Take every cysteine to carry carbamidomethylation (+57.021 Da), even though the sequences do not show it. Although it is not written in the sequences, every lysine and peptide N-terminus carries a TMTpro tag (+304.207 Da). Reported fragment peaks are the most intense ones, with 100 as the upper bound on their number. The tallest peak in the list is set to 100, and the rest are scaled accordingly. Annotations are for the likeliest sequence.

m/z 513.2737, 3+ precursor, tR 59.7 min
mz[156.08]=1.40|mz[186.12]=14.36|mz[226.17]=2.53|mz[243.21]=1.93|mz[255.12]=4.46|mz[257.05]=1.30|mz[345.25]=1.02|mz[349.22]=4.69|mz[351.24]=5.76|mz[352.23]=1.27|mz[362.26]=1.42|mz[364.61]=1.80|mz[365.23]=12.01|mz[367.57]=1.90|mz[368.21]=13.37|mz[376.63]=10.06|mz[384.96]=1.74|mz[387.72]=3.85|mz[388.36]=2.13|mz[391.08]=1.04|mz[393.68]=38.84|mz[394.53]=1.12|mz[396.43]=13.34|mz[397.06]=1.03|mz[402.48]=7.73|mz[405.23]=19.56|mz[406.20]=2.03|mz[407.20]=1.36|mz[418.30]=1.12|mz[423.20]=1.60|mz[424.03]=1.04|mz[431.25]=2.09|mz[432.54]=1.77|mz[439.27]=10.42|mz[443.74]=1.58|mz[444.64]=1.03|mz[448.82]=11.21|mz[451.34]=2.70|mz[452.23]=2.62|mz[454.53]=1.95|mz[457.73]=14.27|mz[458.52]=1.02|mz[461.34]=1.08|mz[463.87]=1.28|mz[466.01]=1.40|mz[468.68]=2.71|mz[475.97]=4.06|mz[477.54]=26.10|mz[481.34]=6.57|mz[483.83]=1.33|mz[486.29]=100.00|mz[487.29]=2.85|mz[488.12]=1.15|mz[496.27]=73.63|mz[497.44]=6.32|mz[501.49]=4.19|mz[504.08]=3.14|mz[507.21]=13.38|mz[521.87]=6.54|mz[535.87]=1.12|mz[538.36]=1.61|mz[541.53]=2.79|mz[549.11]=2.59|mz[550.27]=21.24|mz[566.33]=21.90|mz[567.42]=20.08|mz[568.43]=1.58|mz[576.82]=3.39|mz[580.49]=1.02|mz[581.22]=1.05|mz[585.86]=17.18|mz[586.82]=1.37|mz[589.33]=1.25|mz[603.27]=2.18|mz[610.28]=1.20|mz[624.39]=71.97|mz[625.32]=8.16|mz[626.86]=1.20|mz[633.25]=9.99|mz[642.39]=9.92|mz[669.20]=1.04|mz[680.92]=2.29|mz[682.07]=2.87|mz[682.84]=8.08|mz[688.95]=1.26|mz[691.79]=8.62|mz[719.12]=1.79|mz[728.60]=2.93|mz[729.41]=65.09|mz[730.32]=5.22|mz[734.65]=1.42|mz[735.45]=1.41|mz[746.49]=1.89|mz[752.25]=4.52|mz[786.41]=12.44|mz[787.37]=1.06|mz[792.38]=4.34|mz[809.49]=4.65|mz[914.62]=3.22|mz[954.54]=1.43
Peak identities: 255.12 [y2]; 365.23 [b4^2]; 368.21 [y3]; 376.63 [y8^2]; 393.68 [b5^2]; 405.23 [y9^2]; 439.27 [y4]; 448.82 [b6-H2O^2]; 457.73 [b6^2]; 481.34 [a2]; 486.29 [b7^2]; 496.27 [y5]; 497.44 [y5 13C]; 521.87 [b8^2]; 550.27 [b9^2]; 566.33 [b3]; 576.82 [b10-H2O^2]; 585.86 [b10^2]; 624.39 [y7]; 625.32 [y7 13C]; 633.25 [b11-H2O^2]; 642.39 [b11^2]; 682.84 [b12-H2O^2]; 691.79 [b12^2]; 729.41 [b4]; 730.32 [b4 13C]; 786.41 [b5]; 787.37 [b5 13C]; 792.38 [y9-NH3]; 809.49 [y9]; 914.62 [b6]
Candidates: {"GFGYGQGAGALVH": 0.99}
Modifications: only the fixed ones
Mass error: -1.1 ppm
Intensity explained: 73%
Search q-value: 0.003
Species: Homo sapiens
Peptide ends: one end was not made by the enzyme
Order not shown by the fragments: G1-G3

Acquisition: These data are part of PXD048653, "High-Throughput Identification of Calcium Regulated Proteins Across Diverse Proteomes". Biological source: Homo sapiens. Proteome integral solubility alteration (PISA) thermal stability assays were used to find proteins whose thermostability changes with calcium, across human cell lysate, yeast lysate and mouse mitochondria. In these runs, HEK293T lysates treated with EGTA, calcium, magnesium or calcium plus magnesium were heated over a 42-62 °C gradient, and the soluble fractions were TMTpro-multiplexed and fractionated. Conditions of this sample: strain: HEK293T; material: cell lysate, soluble fraction after heating; treatment: thermal gradient 42-62 °C (PISA); fraction: 3. The proteins were cleaved with trypsin. The peptide ions were fragmented by CID; the mass spectrometer was Orbitrap Eclipse. The fragment scans are low resolution (about ±0.5 m/z).